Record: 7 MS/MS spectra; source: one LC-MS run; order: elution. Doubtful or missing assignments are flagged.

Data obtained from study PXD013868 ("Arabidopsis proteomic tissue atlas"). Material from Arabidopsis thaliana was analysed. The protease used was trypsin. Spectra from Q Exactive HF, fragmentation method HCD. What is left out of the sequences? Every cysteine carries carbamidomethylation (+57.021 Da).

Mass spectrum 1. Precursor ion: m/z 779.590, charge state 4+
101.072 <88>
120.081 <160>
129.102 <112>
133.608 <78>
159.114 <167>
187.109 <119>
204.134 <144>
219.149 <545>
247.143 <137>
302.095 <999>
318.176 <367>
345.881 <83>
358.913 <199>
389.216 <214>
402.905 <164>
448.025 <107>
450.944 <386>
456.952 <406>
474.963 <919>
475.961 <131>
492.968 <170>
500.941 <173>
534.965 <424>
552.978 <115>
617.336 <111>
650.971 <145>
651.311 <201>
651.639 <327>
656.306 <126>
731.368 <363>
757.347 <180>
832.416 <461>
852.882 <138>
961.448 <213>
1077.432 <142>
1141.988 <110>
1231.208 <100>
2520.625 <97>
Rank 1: VSTLTN[Deamidated]GHSNGNHQMEDDSQETNDLANGK at M+1
Assignment confidence: 40%
Other candidates: VSTLTNGHSN[Deamidated]GNHQMEDDSQETNDLANGK at M+1 - 35%; VSTLTNGHSNGN[Deamidated]HQMEDDSQETNDLANGK at M+1 - 5%
Peak labels (first sequence):
101.072 <88> = immonium Q
120.081 <160> = unassigned
129.102 <112> = y(1)-H2O
133.608 <78> = unassigned
159.114 <167> = a(2)
187.109 <119> = b(2)
204.134 <144> = y(2)
219.149 <545> = unassigned
247.143 <137> = unassigned
302.095 <999> = unassigned
318.176 <367> = y(3)
345.881 <83> = unassigned
358.913 <199> = unassigned
389.216 <214> = y(4)
402.905 <164> = unassigned
448.025 <107> = unassigned
450.944 <386> = unassigned
456.952 <406> = unassigned
474.963 <919> = unassigned
475.961 <131> = unassigned
492.968 <170> = unassigned
500.941 <173> = unassigned
534.965 <424> = unassigned
552.978 <115> = unassigned
617.336 <111> = y(6)
650.971 <145> = unassigned
651.311 <201> = unassigned
651.639 <327> = unassigned
656.306 <126> = unassigned
731.368 <363> = y(7)
757.347 <180> = unassigned
832.416 <461> = y(8)
852.882 <138> = unassigned
961.448 <213> = y(9)
1077.432 <142> = b(20)++
1141.988 <110> = unassigned
1231.208 <100> = unassigned
2520.625 <97> = unassigned

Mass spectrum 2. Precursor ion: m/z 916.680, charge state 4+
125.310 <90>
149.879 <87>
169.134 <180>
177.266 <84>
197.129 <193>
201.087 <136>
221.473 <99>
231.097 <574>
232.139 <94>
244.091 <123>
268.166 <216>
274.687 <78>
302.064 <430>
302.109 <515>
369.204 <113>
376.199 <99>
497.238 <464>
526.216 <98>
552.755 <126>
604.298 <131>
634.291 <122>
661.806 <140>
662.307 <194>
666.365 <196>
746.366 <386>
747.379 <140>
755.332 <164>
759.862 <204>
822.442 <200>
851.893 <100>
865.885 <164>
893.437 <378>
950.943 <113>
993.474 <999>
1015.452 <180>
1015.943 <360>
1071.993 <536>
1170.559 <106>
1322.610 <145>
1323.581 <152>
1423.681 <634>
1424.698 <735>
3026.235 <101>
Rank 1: YEEM[Oxidation]NKPSAPLTSHEPAMIPVAEEPDDSPIHGR at M+3
Assignment confidence: 85%
Chemical formula: C157H242N42O55S2 | Matched intensity: 36%
Peak labels:
125.310 <90> = unassigned
149.879 <87> = unassigned
169.134 <180> = unassigned
177.266 <84> = unassigned
197.129 <193> = unassigned
201.087 <136> = unassigned
221.473 <99> = unassigned
231.097 <574> = unassigned
232.139 <94> = y(2)
244.091 <123> = unassigned
268.166 <216> = int(PVA)
274.687 <78> = unassigned
302.064 <430> = unassigned
302.109 <515> = unassigned
369.204 <113> = y(3)
376.199 <99> = unassigned
497.238 <464> = y(9)++
526.216 <98> = unassigned
552.755 <126> = y(10)-H2O++
604.298 <131> = unassigned
634.291 <122> = unassigned
661.806 <140> = y(12)++
662.307 <194> = y(12)++ iso1
666.365 <196> = y(6)
746.366 <386> = unassigned
747.379 <140> = unassigned
755.332 <164> = unassigned
759.862 <204> = y(14)++
822.442 <200> = unassigned
851.893 <100> = unassigned
865.885 <164> = b(15)++
893.437 <378> = unassigned
950.943 <113> = unassigned
993.474 <999> = y(9)
1015.452 <180> = b(18)++
1015.943 <360> = unassigned
1071.993 <536> = b(19)++
1170.559 <106> = unassigned
1322.610 <145> = y(12)
1323.581 <152> = unassigned
1423.681 <634> = unassigned
1424.698 <735> = unassigned
3026.235 <101> = unassigned

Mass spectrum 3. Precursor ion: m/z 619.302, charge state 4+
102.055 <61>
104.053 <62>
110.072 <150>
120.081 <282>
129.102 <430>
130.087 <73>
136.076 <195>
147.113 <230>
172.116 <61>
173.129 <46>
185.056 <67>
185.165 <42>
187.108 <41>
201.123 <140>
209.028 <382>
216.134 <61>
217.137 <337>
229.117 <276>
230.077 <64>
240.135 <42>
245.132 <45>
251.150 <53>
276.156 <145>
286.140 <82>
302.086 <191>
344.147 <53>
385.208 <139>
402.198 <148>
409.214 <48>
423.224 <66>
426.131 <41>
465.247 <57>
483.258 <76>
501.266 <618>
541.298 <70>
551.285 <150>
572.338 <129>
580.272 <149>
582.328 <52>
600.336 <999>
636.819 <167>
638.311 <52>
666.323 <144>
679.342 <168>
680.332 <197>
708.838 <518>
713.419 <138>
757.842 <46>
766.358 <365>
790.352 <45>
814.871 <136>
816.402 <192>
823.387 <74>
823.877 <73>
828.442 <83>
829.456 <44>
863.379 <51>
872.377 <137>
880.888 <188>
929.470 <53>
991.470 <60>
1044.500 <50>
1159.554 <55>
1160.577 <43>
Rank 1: SKADVVIDNN[Deamidated]GSLDDLHQQFEK at M+1
Assignment confidence: 90%
Chemical formula: C105H165N29O40 | Matched intensity: 77%
Peak labels:
102.055 <61> = immonium E
104.053 <62> = unassigned
110.072 <150> = immonium H
120.081 <282> = immonium F
129.102 <430> = y(1)-H2O
130.087 <73> = y(1)-NH3
136.076 <195> = unassigned
147.113 <230> = y(1)
172.116 <61> = unassigned
173.129 <46> = int(SL-CO)
185.056 <67> = unassigned
185.165 <42> = unassigned
187.108 <41> = unassigned
201.123 <140> = int(SL)
209.028 <382> = unassigned
216.134 <61> = b(2)
217.137 <337> = unassigned
229.117 <276> = int(ID)
230.077 <64> = int(DN)
240.135 <42> = unassigned
245.132 <45> = unassigned
251.150 <53> = int(LH)
276.156 <145> = y(2)
286.140 <82> = int(ADV)
302.086 <191> = unassigned
344.147 <53> = int(LDD)
385.208 <139> = int(ADVV)
402.198 <148> = b(4)
409.214 <48> = unassigned
423.224 <66> = y(3)
426.131 <41> = unassigned
465.247 <57> = y(7)++
483.258 <76> = b(5)-H2O
501.266 <618> = b(5)
541.298 <70> = unassigned
551.285 <150> = y(4)
572.338 <129> = a(6)
580.272 <149> = y(9)++
582.328 <52> = b(6)-H2O
600.336 <999> = b(6)
636.819 <167> = y(10)++
638.311 <52> = unassigned
666.323 <144> = unassigned
679.342 <168> = y(5)
680.332 <197> = y(11)++
708.838 <518> = y(12)++
713.419 <138> = b(7)
757.842 <46> = y(13)-NH3++
766.358 <365> = y(13)++
790.352 <45> = unassigned
814.871 <136> = y(14)-NH3++
816.402 <192> = y(6)
823.387 <74> = y(14)++
823.877 <73> = unassigned
828.442 <83> = b(8)
829.456 <44> = unassigned
863.379 <51> = unassigned
872.377 <137> = y(15)-NH3++
880.888 <188> = y(15)++
929.470 <53> = unassigned
991.470 <60> = unassigned
1044.500 <50> = y(8)
1159.554 <55> = y(9)
1160.577 <43> = unassigned

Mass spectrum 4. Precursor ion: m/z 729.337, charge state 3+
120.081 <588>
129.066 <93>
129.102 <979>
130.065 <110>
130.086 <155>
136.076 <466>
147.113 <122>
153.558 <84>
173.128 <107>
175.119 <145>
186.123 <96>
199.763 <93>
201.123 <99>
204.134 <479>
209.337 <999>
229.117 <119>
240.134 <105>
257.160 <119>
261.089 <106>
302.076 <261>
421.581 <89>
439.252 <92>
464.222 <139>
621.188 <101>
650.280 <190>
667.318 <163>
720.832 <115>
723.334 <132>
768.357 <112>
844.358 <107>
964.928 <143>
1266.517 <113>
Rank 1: KQSISDFLDEDEKADMEGK at M+1
Assignment confidence: 90%
Chemical formula: C91H145N23O37S | Matched intensity: 51%
Peak labels:
120.081 <588> = b(2)-H2O++
129.066 <93> = unassigned
129.102 <979> = y(1)-H2O
130.065 <110> = unassigned
130.086 <155> = y(1)-NH3
136.076 <466> = unassigned
147.113 <122> = y(1)
153.558 <84> = unassigned
173.128 <107> = unassigned
175.119 <145> = unassigned
186.123 <96> = y(2)-H2O
199.763 <93> = unassigned
201.123 <99> = unassigned
204.134 <479> = y(2)
209.337 <999> = unassigned
229.117 <119> = unassigned
240.134 <105> = b(2)-NH3
257.160 <119> = b(2)
261.089 <106> = unassigned
302.076 <261> = unassigned
421.581 <89> = unassigned
439.252 <92> = unassigned
464.222 <139> = y(4)
621.188 <101> = unassigned
650.280 <190> = y(6)
667.318 <163> = unassigned
720.832 <115> = unassigned
723.334 <132> = prec-NH3+++
768.357 <112> = b(13)++
844.358 <107> = unassigned
964.928 <143> = y(17)++
1266.517 <113> = y(11)

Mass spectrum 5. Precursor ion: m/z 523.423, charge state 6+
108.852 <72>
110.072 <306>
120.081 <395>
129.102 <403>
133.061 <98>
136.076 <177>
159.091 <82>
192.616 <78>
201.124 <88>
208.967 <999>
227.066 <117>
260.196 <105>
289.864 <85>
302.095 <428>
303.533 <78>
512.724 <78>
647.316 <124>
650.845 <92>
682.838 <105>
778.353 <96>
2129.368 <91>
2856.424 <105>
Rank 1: WSHVTFEHPATFDTLAM[Oxidation]EENKKEEIK at M+2
Assignment confidence: 60%
Peak labels:
108.852 <72> = unassigned
110.072 <306> = immonium H
120.081 <395> = immonium F
129.102 <403> = y(1)-H2O
133.061 <98> = unassigned
136.076 <177> = unassigned
159.091 <82> = immonium W
192.616 <78> = unassigned
201.124 <88> = unassigned
208.967 <999> = unassigned
227.066 <117> = unassigned
260.196 <105> = y(2)
289.864 <85> = unassigned
302.095 <428> = unassigned
303.533 <78> = unassigned
512.724 <78> = unassigned
647.316 <124> = b(11)++
650.845 <92> = y(11)-CH4SO++
682.838 <105> = y(11)++
778.353 <96> = b(13)++
2129.368 <91> = unassigned
2856.424 <105> = unassigned

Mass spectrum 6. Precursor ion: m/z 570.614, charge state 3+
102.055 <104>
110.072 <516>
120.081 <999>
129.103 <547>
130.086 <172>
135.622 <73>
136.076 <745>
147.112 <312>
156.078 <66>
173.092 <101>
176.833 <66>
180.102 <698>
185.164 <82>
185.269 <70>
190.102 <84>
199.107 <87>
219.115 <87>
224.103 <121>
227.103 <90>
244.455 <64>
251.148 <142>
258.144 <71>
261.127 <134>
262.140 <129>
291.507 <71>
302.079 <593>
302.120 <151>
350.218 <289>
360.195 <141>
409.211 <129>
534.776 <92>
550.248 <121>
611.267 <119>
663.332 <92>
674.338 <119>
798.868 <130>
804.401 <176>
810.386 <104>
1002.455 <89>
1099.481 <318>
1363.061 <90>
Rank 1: IM[Oxidation]VLHPEYVSDFDK at M+1
Assignment confidence: 99%
Chemical formula: C78H117N17O24S | Matched intensity: 61%
Peak labels:
102.055 <104> = immonium E
110.072 <516> = immonium H
120.081 <999> = immonium F
129.103 <547> = y(1)-H2O
130.086 <172> = y(1)-NH3
135.622 <73> = unassigned
136.076 <745> = immonium Y
147.112 <312> = y(1)
156.078 <66> = unassigned
173.092 <101> = unassigned
176.833 <66> = unassigned
180.102 <698> = unassigned
185.164 <82> = unassigned
185.269 <70> = unassigned
190.102 <84> = unassigned
199.107 <87> = int(PE-CO)
219.115 <87> = unassigned
224.103 <121> = unassigned
227.103 <90> = int(PE)
244.455 <64> = unassigned
251.148 <142> = int(LH)
258.144 <71> = unassigned
261.127 <134> = b(2)
262.140 <129> = y(2)
291.507 <71> = unassigned
302.079 <593> = unassigned
302.120 <151> = unassigned
350.218 <289> = int(VLH)
360.195 <141> = b(3)
409.211 <129> = y(3)
534.776 <92> = unassigned
550.248 <121> = y(9)++
611.267 <119> = y(5)
663.332 <92> = unassigned
674.338 <119> = unassigned
798.868 <130> = unassigned
804.401 <176> = unassigned
810.386 <104> = unassigned
1002.455 <89> = unassigned
1099.481 <318> = y(9)
1363.061 <90> = unassigned

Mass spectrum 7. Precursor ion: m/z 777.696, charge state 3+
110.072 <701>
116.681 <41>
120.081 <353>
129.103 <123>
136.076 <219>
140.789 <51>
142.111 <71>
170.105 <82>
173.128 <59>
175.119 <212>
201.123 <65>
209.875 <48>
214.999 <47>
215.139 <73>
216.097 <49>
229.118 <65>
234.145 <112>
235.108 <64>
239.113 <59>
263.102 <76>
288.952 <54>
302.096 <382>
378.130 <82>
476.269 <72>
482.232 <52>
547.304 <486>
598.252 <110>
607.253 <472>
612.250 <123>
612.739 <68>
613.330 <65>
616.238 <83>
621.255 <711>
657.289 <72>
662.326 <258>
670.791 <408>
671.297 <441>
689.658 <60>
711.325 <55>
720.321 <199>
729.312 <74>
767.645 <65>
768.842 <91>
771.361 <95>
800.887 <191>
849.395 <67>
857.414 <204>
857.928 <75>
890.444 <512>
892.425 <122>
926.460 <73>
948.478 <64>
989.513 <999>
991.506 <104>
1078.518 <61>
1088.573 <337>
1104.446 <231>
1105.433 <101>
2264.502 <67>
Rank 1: FDDTHLCNTHVVIDDAGMIR at M+2
Assignment confidence: 99%
Chemical formula: C98H153N29O33S2 | Matched intensity: 71%
Peak labels:
110.072 <701> = immonium H
116.681 <41> = unassigned
120.081 <353> = immonium F
129.103 <123> = unassigned
136.076 <219> = unassigned
140.789 <51> = unassigned
142.111 <71> = unassigned
170.105 <82> = unassigned
173.128 <59> = unassigned
175.119 <212> = y(1)
201.123 <65> = int(ID-CO)
209.875 <48> = unassigned
214.999 <47> = unassigned
215.139 <73> = unassigned
216.097 <49> = int(NT)
229.118 <65> = int(ID)
234.145 <112> = unassigned
235.108 <64> = a(2)
239.113 <59> = int(TH)
263.102 <76> = b(2)
288.952 <54> = unassigned
302.096 <382> = unassigned
378.130 <82> = b(3)
476.269 <72> = y(4)
482.232 <52> = unassigned
547.304 <486> = y(5)
598.252 <110> = unassigned
607.253 <472> = unassigned
612.250 <123> = b(10)-H2O++
612.739 <68> = b(10)-NH3++
613.330 <65> = y(11)++
616.238 <83> = b(5)
621.255 <711> = b(10)++
657.289 <72> = unassigned
662.326 <258> = y(6)
670.791 <408> = b(11)++
671.297 <441> = b(11)++ iso1
689.658 <60> = unassigned
711.325 <55> = b(12)-H2O++
720.321 <199> = b(12)++
729.312 <74> = b(6)
767.645 <65> = unassigned
768.842 <91> = unassigned
771.361 <95> = prec-NH3+++
800.887 <191> = y(14)++
849.395 <67> = unassigned
857.414 <204> = y(15)++
857.928 <75> = unassigned
890.444 <512> = y(8)
892.425 <122> = unassigned
926.460 <73> = unassigned
948.478 <64> = unassigned
989.513 <999> = y(9)
991.506 <104> = unassigned
1078.518 <61> = unassigned
1088.573 <337> = y(10)
1104.446 <231> = b(9)
1105.433 <101> = unassigned
2264.502 <67> = unassigned